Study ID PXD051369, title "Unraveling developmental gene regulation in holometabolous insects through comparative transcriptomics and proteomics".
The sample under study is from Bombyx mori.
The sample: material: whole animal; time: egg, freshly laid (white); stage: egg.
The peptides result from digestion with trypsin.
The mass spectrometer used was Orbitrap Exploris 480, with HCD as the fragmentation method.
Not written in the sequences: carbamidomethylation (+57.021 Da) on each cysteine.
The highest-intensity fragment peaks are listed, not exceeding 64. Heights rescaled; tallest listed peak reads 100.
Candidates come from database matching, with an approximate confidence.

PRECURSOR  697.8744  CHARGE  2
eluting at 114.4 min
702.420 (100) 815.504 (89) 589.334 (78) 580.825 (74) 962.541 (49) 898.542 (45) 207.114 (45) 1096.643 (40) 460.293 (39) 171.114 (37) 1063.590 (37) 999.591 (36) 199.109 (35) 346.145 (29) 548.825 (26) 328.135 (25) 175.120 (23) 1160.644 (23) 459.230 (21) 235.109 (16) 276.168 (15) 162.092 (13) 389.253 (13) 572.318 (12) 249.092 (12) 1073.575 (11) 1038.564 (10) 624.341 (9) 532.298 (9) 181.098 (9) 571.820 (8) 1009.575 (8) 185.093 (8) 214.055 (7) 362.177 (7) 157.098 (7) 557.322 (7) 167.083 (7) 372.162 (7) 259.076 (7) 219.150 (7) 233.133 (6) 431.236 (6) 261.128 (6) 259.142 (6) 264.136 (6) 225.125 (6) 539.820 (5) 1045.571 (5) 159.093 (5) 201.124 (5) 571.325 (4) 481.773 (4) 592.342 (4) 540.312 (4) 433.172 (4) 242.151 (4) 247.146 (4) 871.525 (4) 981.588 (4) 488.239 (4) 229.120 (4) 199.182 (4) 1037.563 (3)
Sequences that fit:
1) FSPTM[Oxidation]LLEALTR (0.99)
PTMs: oxidation on M5
Chemical formula: C62H103N15O19S
Precursor error: +4.8 ppm
Cleavages seen: 11 of 11
Neutral mass: 1393.734 Da
Peaks accounted for: internal-SP-CO at 157.098; internal-SP-H2O at 167.083; internal-PT-CO at 171.114; y1 at 175.120; internal-PT-H2O at 181.098; internal-SP at 185.093; internal-PT at 199.109; a2 at 207.114; internal-M[Oxidation]L-CO at 233.133; b2 at 235.109; internal-TM[Oxidation] at 249.092; y2-NH3 at 259.142; internal-M[Oxidation]L at 261.128; y2 at 276.168; internal-PTM[Oxidation]-H2O at 328.135; internal-PTM[Oxidation] at 346.145; internal-TM[Oxidation]L at 362.177; y3 at 389.253; internal-PTM[Oxidation]L at 459.230; y4 at 460.293; y8++ at 481.773; y9++ at 532.298; y10-CH4SO++ at 548.825; y5-H2O at 571.325; y10-H2O++ at 571.820; internal-PTM[Oxidation]LL at 572.318; y10++ at 580.825; y5 at 589.334; y11-CH4SO++ at 592.342; y11++ at 624.341; y6 at 702.420; y7 at 815.504; y8-CH4SO at 898.542; y8 at 962.541; y9-CH4SO at 999.591; y9-H2O at 1045.571; y9 at 1063.590; y10-CH4SO at 1096.643; y10 at 1160.644